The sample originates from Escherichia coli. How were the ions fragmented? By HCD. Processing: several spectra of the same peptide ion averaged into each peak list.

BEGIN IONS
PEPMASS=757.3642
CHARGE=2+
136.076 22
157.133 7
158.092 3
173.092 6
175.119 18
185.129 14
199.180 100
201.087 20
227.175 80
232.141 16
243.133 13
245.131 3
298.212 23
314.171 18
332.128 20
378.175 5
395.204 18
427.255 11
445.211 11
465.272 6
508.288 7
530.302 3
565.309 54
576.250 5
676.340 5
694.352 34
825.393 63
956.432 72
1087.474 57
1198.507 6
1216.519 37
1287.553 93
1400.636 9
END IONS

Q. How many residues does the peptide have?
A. Residue count: 13.

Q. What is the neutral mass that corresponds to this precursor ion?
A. 1512.714 Da, where the mass equals 2 times (m/z − 1.00728).

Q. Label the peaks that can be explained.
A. 199.180 [a2], 1287.553 [y11], 227.175 [b2], 956.432 [y8], 825.393 [y7], 1087.474 [y9], 565.309 [y5], 1216.519 [y10], 694.352 [y6], 298.212 [b3], 136.076 [imm. Y], 201.087 [int(AE)], 332.128 [int(AEM)], 395.204 [y3], 314.171 [int(LAE)], 175.119 [y1], 232.141 [y2], 185.129 [int(LA)], 427.255 [b4], 445.211 [int(LAEM)], 1400.636 [y12], 508.288 [y4], 157.133 [int(LA-CO)], 1198.507 [y10-H2O], 173.092 [int(AE-CO)], 378.175 [y3-NH3], 676.340 [y6-H2O], 158.092 [y1-NH3]

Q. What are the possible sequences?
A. ILAEMMMEGLYGR
Match probability: 99%

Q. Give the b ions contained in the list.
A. b2, b3 and b4.